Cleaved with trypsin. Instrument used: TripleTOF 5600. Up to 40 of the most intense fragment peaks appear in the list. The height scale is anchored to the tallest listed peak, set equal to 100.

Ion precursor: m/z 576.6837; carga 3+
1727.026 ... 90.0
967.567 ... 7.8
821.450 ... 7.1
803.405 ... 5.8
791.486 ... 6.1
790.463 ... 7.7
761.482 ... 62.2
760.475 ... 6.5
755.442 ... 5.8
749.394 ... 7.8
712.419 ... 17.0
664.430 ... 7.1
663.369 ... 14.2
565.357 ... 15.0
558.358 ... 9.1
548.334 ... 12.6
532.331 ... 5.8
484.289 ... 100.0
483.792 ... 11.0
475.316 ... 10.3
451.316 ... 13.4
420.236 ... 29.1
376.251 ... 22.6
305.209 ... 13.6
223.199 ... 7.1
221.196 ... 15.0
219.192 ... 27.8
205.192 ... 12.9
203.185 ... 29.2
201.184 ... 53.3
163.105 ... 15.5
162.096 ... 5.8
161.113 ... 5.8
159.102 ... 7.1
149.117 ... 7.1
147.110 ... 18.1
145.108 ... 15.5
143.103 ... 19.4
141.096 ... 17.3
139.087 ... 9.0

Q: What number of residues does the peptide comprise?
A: The peptide is 7 residues long.

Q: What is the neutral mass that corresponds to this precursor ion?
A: Computed: 1727.029 Da. Method: (m/z − 1.00728) × 3.

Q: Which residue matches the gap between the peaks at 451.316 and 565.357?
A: The peaks are 114.041 apart, matching asparagine (N) with residue mass 114.043.

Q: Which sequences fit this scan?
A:
  [+304.2054]-DK[+304.2054]DPVNK[+304.2054]: almost certain

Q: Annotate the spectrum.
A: b(3)^2 (484.289), y(4) (761.482), b(1) (420.236), y(2) (565.357), y(1) (451.316), y(2)-NH3 (548.334), b(3) (967.567), y(3) (664.430)

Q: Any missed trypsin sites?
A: 1 missed: after K2.

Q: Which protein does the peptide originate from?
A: Small ribosomal subunit protein eS25 (RPS25, P62851), residues 19 to 25.